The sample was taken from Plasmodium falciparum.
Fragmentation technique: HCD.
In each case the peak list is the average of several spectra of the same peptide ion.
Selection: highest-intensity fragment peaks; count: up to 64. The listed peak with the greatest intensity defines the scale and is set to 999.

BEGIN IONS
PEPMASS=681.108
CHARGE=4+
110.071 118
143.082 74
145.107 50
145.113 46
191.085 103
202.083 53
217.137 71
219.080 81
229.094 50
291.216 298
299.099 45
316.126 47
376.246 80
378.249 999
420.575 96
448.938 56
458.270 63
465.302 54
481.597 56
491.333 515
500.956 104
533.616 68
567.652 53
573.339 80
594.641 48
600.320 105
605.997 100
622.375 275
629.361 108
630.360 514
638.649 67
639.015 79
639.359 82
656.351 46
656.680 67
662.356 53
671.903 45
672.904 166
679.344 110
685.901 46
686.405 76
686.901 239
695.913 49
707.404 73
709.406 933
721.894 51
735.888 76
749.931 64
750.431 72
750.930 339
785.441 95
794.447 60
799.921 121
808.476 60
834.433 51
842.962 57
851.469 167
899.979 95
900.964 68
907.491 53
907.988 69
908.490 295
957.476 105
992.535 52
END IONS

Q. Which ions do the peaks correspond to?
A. 145.113 is whole tag, 191.085 is SM-CO internal, 202.083 is SN internal, 219.080 is SM internal, 229.094 is NN internal, 291.216 is y1, 316.126 is SNN internal, 378.249 is y2, 465.302 is b5-H3PO4++, 491.333 is y3, 533.616 is b10+++, 573.339 is b7-H3PO4++, 622.375 is y4, 630.360 is b8-H3PO4++, 638.649 is b13+++, 679.344 is b8++, 686.901 is b9-H3PO4++, 709.406 is y5, 735.888 is b9++, 750.930 is b10-H3PO4++, 794.447 is b11-H3PO4++, 799.921 is b10++, 808.476 is y6, 834.433 is b11-H2O++, 851.469 is b12-H3PO4++, 908.490 is b13-H3PO4++, 957.476 is b13++

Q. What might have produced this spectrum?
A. (+144.10)-GK(+144.10)NK(+144.10)S(+79.97)SENIQSNNVSMISK(+144.10)
ID confidence: 0.85
Next best: (+144.10)-GK(+144.10)NK(+144.10)SS(+79.97)ENIQSNNVSMISK(+144.10) (0.15)
The doubt is over which residue is modified.